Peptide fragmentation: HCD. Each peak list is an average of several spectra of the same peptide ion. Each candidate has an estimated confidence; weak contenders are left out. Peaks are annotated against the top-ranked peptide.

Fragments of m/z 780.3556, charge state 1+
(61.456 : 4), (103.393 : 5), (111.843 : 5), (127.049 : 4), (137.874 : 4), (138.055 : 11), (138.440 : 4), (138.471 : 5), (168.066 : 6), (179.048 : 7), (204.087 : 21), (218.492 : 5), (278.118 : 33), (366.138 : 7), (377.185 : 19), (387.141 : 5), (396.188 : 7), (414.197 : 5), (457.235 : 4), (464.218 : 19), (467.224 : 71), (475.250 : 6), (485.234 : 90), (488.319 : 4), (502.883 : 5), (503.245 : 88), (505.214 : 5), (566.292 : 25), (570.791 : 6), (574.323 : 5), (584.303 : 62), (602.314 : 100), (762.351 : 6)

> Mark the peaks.
y1 = 179.048; y2 = 278.118; y3 = 377.185; y4 = 464.218; a6 = 475.250; b6-H2O = 485.234; b6 = 503.245; a7 = 574.323; b7-H2O = 584.303; b7 = 602.314; p-H2O = 762.351

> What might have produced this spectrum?
  SGTASVVC[Carbamidomethyl] - 0.99